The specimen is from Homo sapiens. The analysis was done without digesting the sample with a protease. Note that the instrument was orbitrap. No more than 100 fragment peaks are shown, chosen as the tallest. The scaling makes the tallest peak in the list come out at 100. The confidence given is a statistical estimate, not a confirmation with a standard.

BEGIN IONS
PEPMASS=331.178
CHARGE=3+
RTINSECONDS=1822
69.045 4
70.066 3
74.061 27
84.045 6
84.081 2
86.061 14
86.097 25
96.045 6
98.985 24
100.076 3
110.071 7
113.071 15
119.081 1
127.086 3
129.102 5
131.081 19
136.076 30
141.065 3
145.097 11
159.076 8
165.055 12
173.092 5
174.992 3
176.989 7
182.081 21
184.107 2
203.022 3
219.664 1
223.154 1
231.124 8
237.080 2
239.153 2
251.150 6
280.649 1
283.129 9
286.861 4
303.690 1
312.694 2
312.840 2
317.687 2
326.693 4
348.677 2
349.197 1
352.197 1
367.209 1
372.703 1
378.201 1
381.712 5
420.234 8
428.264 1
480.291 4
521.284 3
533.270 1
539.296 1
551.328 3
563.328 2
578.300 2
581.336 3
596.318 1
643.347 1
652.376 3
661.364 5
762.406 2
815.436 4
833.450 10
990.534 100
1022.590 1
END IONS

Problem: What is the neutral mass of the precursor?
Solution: Using (m/z − 1.00728) × 3, the mass is 990.512 Da.

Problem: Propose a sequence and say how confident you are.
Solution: GTATKHLTY (99%)

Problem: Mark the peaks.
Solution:
136.076 → imm(Y)
74.061 → imm(T)
86.097 → imm(L/I)
182.081 → y1
131.081 → a2
833.450 → y7
283.129 → y2
159.076 → b2
110.071 → imm(H)
381.712 → y6^2+
661.364 → y5
480.291 → int. TKHL
815.436 → y7-H2O
141.065 → b2-H2O
84.081 → imm(K-NH3)
762.406 → y6
578.300 → b6-H2O
643.347 → y5-H2O
372.703 → y6-H2O^2+
352.197 → int. HLT
378.201 → y3-H2O
533.270 → y4
367.209 → int. TKH
596.318 → b6
349.197 → int. TKH-H2O

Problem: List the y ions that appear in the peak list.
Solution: y1, y2, y4, y5, y6 and y7.